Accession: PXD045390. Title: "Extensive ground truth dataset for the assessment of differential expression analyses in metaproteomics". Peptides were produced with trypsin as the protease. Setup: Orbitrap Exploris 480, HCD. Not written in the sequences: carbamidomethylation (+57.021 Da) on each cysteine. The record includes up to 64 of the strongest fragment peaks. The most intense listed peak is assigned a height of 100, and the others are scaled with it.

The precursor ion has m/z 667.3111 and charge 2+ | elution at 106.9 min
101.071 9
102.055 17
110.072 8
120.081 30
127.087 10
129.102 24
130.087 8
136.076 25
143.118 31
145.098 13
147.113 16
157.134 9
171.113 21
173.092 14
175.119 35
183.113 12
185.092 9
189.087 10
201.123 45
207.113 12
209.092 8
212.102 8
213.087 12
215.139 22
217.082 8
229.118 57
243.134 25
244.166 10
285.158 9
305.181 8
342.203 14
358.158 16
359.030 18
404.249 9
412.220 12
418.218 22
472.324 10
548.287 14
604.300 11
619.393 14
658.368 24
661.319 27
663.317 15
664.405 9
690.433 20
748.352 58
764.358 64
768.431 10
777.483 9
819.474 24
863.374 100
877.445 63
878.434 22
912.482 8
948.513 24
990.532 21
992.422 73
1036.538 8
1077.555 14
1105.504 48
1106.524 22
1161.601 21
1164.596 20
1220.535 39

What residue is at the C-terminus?
Residue: arginine (R).

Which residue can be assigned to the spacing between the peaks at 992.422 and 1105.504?
Gap of 113.082 observed, consistent with residue mass 113.084 for leucine or isoleucine (L/I).

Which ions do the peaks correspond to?
102.055 [imm E] | 175.119 [y1] | 201.123 [a2] | 229.118 [b2] | 342.203 [b3] | 358.158 [DLE internal] | 418.218 [y3] | 604.300 [y4] | 661.319 [y5] | 748.352 [y6] | 863.374 [y7] | 992.422 [y8] | 1105.504 [y9] | 1220.535 [y10]

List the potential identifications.
LDLEDSGWGWR, secure, 99%
Probable co-eluting peptide: ATGNLLTDMLER, charge 2, m/z 667.34; its peaks: 173.092 [b2] | 548.287 [y4] | 663.317 [y5] | 764.358 [y6] | 877.445 [y7] | 990.532 [y8]